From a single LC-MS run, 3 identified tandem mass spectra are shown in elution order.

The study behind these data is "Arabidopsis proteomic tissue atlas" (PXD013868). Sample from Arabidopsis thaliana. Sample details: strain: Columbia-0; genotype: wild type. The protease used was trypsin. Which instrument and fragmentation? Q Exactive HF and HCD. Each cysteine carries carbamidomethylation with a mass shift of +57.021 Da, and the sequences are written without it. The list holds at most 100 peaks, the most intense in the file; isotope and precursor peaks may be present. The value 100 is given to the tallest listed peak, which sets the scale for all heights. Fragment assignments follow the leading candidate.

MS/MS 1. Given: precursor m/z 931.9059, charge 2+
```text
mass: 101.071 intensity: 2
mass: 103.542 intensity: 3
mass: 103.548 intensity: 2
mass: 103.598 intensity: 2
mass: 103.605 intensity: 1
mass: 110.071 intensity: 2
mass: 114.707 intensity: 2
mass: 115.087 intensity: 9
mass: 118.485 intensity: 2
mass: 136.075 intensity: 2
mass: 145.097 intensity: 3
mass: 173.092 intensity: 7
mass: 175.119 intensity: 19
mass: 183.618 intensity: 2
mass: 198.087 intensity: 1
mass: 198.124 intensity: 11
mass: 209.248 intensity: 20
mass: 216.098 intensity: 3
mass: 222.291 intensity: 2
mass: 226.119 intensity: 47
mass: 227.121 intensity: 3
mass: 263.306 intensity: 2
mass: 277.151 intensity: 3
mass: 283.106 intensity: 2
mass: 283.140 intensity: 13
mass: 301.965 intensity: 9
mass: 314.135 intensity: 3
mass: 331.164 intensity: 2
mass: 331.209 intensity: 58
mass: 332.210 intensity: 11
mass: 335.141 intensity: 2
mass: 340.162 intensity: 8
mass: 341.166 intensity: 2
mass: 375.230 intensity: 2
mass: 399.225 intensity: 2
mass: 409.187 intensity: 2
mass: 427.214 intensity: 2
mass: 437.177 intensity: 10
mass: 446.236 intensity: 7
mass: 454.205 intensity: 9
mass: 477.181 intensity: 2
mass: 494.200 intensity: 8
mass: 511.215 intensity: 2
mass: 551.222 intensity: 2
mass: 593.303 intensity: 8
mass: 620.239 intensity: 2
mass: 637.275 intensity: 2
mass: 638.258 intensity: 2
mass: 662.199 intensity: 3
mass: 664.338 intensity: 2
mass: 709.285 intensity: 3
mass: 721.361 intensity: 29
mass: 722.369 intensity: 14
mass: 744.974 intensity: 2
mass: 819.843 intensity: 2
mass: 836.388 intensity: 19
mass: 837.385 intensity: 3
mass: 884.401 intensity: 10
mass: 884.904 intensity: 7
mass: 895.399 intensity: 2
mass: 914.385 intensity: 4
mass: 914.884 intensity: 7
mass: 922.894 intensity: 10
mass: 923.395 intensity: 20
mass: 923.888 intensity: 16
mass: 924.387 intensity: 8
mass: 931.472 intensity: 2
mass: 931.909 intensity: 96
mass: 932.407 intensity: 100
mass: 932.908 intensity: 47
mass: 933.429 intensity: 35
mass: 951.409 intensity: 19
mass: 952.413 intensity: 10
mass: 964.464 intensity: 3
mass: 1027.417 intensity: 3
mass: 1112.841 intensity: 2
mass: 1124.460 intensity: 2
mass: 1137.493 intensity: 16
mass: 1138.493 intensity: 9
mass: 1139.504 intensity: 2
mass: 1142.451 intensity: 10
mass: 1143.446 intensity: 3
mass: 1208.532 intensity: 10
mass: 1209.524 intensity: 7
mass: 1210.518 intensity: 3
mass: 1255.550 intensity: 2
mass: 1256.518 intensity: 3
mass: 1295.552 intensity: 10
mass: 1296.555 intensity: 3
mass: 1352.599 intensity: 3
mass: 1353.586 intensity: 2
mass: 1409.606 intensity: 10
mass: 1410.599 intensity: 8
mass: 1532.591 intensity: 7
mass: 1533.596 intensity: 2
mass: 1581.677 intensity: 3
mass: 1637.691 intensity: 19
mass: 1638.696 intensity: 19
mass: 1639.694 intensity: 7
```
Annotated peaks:
101.071  immonium Q
175.119  y1
198.087  int GSA-H2O
198.124  a2
216.098  int GSA
226.119  b2
227.121  b2+i
283.140  b3
331.209  y3
332.210  y3+i
340.162  b4
341.166  b4+i
437.177  b5-NH3
446.236  y4
454.205  b5
494.200  b6-NH3
551.222  b7-NH3
593.303  y5
637.275  b8-H2O
638.258  b8-NH3
664.338  y6
709.285  b9-NH3
721.361  y7
722.369  y7+i
836.388  y8
837.385  y8+i
922.894  p-H2O^2
923.395  p-NH3^2
923.888  p-NH3^2+i
924.387  p-NH3^2+2i
931.909  p^2
932.407  p^2+i
932.908  p^2+2i
951.409  y9
952.413  y9+i
1027.417  b11
1137.493  y10
1138.493  y10+i
1139.504  y10+2i
1142.451  b12
1143.446  b12+i
1208.532  y11
1295.552  y12
1296.555  y12+i
1409.606  y14
1410.599  y14+i
1532.591  b16
1533.596  b16+i
1637.691  y17
1638.696  y17+i
1639.694  y17+2i
Leading candidate: PQGGNGGSAWDDGAFDGVR (prob. 99%)

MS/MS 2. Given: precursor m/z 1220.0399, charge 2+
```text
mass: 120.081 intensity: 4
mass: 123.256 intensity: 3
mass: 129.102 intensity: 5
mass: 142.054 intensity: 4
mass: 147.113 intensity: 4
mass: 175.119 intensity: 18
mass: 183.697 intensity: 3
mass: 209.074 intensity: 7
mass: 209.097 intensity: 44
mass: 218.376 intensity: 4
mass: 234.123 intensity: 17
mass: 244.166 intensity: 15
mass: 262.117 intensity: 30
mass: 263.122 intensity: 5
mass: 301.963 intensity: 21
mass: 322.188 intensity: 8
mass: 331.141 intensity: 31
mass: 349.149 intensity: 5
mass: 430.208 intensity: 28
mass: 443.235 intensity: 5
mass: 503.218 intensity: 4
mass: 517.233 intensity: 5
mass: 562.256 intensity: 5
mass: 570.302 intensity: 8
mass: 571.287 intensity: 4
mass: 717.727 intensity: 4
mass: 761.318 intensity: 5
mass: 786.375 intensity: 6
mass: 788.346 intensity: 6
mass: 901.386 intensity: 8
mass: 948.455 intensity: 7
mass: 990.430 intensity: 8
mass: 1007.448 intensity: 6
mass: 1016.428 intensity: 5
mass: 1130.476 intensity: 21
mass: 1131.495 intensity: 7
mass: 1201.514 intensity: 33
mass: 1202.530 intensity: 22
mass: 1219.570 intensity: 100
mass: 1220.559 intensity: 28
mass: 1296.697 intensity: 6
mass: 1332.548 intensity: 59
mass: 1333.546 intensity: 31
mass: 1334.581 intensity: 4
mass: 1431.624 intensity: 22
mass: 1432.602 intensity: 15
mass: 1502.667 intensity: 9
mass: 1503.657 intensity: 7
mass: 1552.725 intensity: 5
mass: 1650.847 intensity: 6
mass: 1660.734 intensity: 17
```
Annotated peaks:
120.081  immonium F
175.119  y1
234.123  a2
262.117  b2
263.122  b2+i
322.188  y2
331.141  b3-H2O
349.149  b3
430.208  b4-H2O
562.256  b5
570.302  y4
761.318  b7-NH3
786.375  y6
990.430  b10-NH3
1007.448  b10
1016.428  y8
1130.476  y9
1201.514  y10
1332.548  y11
1333.546  y11+i
1431.624  y12
1502.667  y13
1660.734  y15
Leading candidate: NFSVNSESAAVMANDDTDTFFR via the M+1 peak (prob. 99%)
From protein: Myosin-4 protein (DUF641) (At2g45260, O22146)

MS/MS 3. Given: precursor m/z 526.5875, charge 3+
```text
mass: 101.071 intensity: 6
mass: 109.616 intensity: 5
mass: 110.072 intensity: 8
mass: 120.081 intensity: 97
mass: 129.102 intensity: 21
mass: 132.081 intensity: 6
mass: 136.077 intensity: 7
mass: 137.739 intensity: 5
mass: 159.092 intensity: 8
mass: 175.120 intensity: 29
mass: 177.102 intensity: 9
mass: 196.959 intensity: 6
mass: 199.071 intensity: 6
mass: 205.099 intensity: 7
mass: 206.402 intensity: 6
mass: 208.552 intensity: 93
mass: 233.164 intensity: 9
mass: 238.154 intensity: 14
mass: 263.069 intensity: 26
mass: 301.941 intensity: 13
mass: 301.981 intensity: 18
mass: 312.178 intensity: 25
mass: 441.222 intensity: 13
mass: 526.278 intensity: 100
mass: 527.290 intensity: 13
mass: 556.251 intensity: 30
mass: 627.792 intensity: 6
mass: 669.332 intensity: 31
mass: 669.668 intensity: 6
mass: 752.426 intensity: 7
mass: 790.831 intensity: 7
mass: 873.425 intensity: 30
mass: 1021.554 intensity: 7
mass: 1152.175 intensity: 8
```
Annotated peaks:
101.071  immonium Q
110.072  immonium H
120.081  immonium F
175.120  y1
177.102  int GF-CO
199.071  b2-CH4SO
205.099  int GF
263.069  b2
312.178  y2
441.222  y3
556.251  y4
669.332  y5
873.425  y7
Leading candidate: M[Oxidation]DSLLQGFLDEHR via the M+1 peak (prob. 99%)